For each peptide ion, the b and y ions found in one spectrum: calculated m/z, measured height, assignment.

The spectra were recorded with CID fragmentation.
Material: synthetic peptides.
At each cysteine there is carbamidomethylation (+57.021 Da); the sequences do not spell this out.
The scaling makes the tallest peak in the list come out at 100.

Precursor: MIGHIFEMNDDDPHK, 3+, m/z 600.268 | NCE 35
1515.6243 1 (b13) / 1497.6427 1 (y12) /
1418.5715 1 (b12) / 1360.5837 1 (y11) /
1303.5446 1 (b11) / 1247.4998 2 (y10) /
1188.5176 1 (b10) / 1100.4313 3 (y9) /
1073.4907 2 (b9) / 971.3887 9 (y8) /
959.4478 14 (b8) / 840.3483 29 (y7) /
834.3777 26 (y14++) / 828.4073 31 (b7) /
826.8452 36 (b14++) / 777.8357 100 (y13++) /
758.3158 3 (b13++) / 749.3250 9 (y12++) /
726.3053 24 (y6) / 709.7894 11 (b12++) /
699.3647 14 (b6) / 680.7955 13 (y11++) /
652.2759 5 (b11++) / 624.2535 11 (y10++) /
611.2784 14 (y5) / 552.2963 15 (b5) /
550.7193 6 (y9++) / 537.2490 8 (b9++) /
496.2514 8 (y4) / 486.1980 15 (y8++) /
480.2275 7 (b8++) / 439.2122 7 (b4) /
420.6778 10 (y7++) / 414.7073 5 (b7++) /
381.2245 31 (y3) / 363.6563 12 (y6++) /
350.1860 1 (b6++) / 306.1428 3 (y5++) /
302.1533 1 (b3) / 284.1717 5 (y2) /
248.6293 2 (y4++) / 245.1318 7 (b2) /
220.1097 1 (b4++) / 191.1159 1 (y3++)

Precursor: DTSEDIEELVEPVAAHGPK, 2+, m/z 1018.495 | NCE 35
1889.8763 1 (b18) / 1792.8236 3 (b17) /
1735.8021 8 (b16) / 1603.8326 2 (y15) /
1598.7432 2 (b15) / 1527.7061 1 (b14) /
1488.8057 3 (y14) / 1456.6689 1 (b13) /
1375.7216 31 (y13) / 1357.6006 4 (b12) /
1260.5477 17 (b11) / 1246.6790 24 (y12) /
1131.5052 28 (b10) / 1117.6365 28 (y11) /
1032.4368 15 (b9) / 1004.5524 50 (y10) /
960.9811 13 (y18++) / 945.4418 1 (b18++) /
919.3527 16 (b8) / 910.4573 4 (y17++) /
905.4839 94 (y9) / 868.4047 1 (b16++) /
866.9412 2 (y16++) / 802.4199 3 (y15++) /
790.3101 5 (b7) / 776.4413 100 (y8) /
744.9065 4 (y14++) / 688.3644 1 (y13++) /
679.3886 1 (y7) / 661.2675 6 (b6) /
623.8431 1 (y12++) / 580.3202 8 (y6) /
559.3218 1 (y11++) / 548.1835 6 (b5) /
509.2831 5 (y5) / 453.2456 1 (y9++) /
438.2459 4 (y4) / 433.1565 1 (b4) /
304.1139 1 (b3) / 301.1870 1 (y3)

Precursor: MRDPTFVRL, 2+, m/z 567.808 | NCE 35
1003.5684 1 (y8) / 1003.5142 1 (b8) /
847.4672 21 (y7) / 847.4131 21 (b7) /
748.3447 7 (b6) / 732.4403 100 (y6) /
635.3875 1 (y5) / 601.2762 5 (b5) /
534.3398 3 (y4) / 502.2878 78 (y8++) /
502.2607 78 (b8++) / 500.2286 1 (b4) /
424.2372 3 (y7++) / 424.2102 3 (b7++) /
403.1758 80 (b3) / 387.2714 3 (y3) /
366.7238 1 (y6++) / 318.1974 1 (y5++) /
301.1418 1 (b5++) / 288.2030 10 (y2) /
288.1489 10 (b2)

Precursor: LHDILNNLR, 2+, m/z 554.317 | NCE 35
994.5428 1 (y8) / 933.5153 3 (b8) /
857.4839 100 (y7) / 820.4312 1 (b7) /
742.4570 22 (y6) / 706.3882 3 (b6) /
629.3729 26 (y5) / 592.3453 10 (b5) /
516.2889 17 (y4) / 497.7751 51 (y8++) /
479.2613 14 (b4) / 467.2613 1 (b8++) /
429.2456 1 (y7++) / 402.2459 3 (y3) /
371.7321 1 (y6++) / 366.1772 18 (b3) /
288.2030 2 (y2) / 251.1503 42 (b2) /
240.1343 1 (b4++) / 175.1190 2 (y1)

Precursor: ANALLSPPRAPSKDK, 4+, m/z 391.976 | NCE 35
898.5105 1 (y8) / 801.4577 1 (y7) /
667.3774 1 (b7) / 654.8853 4 (y12++) /
652.3777 1 (b13++) / 598.3433 46 (y11++) /
588.3302 1 (b12++) / 574.3195 1 (y5) /
570.3246 2 (b6) / 541.8013 51 (y10++) /
498.6193 98 (y14+++) / 498.2853 98 (y9++) /
483.2926 5 (b5) / 477.2667 1 (y4) /
473.5965 2 (b14+++) / 460.7693 100 (b9++) /
449.7589 14 (y8++) / 436.9260 53 (y12+++) /
435.2542 1 (b13+++) / 401.2325 1 (y7++) /
399.2313 10 (y11+++) / 370.2085 11 (b4) /
361.5366 30 (y10+++) / 332.5259 42 (y9+++) /
323.1819 1 (y6++) / 300.1750 1 (y8+++) /
287.6634 1 (y5++) / 262.1397 1 (y2) /
257.1244 15 (b3) / 239.1370 4 (y4++) /
192.1114 1 (y5+++) / 186.0873 23 (b2) /
147.1128 1 (y1) / 131.5735 1 (y2++)

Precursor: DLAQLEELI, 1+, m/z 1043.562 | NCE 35
928.5350 3 (y8) / 912.4673 100 (b8) /
815.4509 3 (y7) / 799.3832 35 (b7) /
744.4138 3 (y6) / 670.3406 7 (b6) /
616.3552 2 (y5) / 541.2980 4 (b5) /
503.2711 1 (y4) / 428.2140 1 (b4) /
374.2286 1 (y3) / 300.1554 1 (b3)

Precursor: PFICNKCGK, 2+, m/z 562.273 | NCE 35
1026.4860 16 (y8) / 977.4332 10 (b8) /
920.4117 7 (b7) / 879.4175 100 (y7) /
766.3334 84 (y6) / 760.3810 16 (b6) /
632.2861 5 (b5) / 606.3028 23 (y5) /
518.2432 20 (b4) / 513.7466 80 (y8++) /
492.2599 10 (y4) / 489.2202 8 (b8++) /
460.7095 4 (b7++) / 440.2124 37 (y7++) /
383.6704 4 (y6++) / 380.6942 1 (b6++) /
364.1649 20 (y3) / 358.2125 15 (b3) /
245.1284 55 (b2) / 204.1343 6 (y2)

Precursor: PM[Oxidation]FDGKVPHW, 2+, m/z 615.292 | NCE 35
1132.5244 1 (y9) / 1025.4873 11 (b9) /
985.4890 40 (y8) / 888.4284 2 (b8) /
838.4206 15 (y7) / 791.3756 28 (b7) /
723.3937 27 (y6) / 692.3073 13 (b6) /
666.3722 2 (y5) / 566.7659 29 (y9++) /
564.2123 6 (b5) / 538.2772 8 (y4) /
513.2473 100 (b9++) / 507.1908 36 (b4) /
493.2481 5 (y8++) / 439.2088 49 (y3) /
396.1915 1 (b7++) / 392.1638 8 (b3) /
362.2005 1 (y6++) / 342.1561 10 (y2) /
245.0954 20 (b2) / 205.0972 7 (y1)

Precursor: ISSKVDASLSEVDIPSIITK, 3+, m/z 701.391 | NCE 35
1444.7529 2 (b14) / 1331.6689 3 (b13) /
1314.7515 1 (y12) / 1216.6420 1 (b12) /
1201.6675 2 (y11) / 1117.5735 8 (b11) /
1114.6354 2 (y10) / 995.0411 1 (y19++) /
988.5309 4 (b10) / 985.5928 20 (y9) /
978.5304 6 (b19++) / 928.0066 20 (b18++) /
908.0091 1 (y17++) / 901.4989 8 (b9) /
886.5244 60 (y8) / 871.4645 7 (b17++) /
843.9617 1 (y16++) / 814.9225 2 (b16++) /
794.4274 1 (y15++) / 788.4149 5 (b8) /
771.4974 18 (y7) / 771.4065 18 (b15++) /
736.9139 1 (y14++) / 722.8801 30 (b14++) /
666.3381 46 (b13++) / 658.4134 100 (y6) /
630.3457 2 (b6) / 608.8246 22 (b12++) /
561.3607 2 (y5) / 559.2904 29 (b11++) /
557.8214 2 (y10++) / 515.3188 3 (b5) /
494.7691 3 (b10++) / 493.3000 2 (y9++) /
474.3286 2 (y4) / 451.2531 2 (b9++) /
443.7658 1 (y8++) / 416.2504 3 (b4) /
386.2524 2 (y7++) / 361.2445 4 (y3) /
351.1951 1 (b7++) / 329.7103 1 (y6++) /
315.6765 2 (b6++) / 288.1554 1 (b3) /
258.1630 1 (b5++) / 248.1605 6 (y2)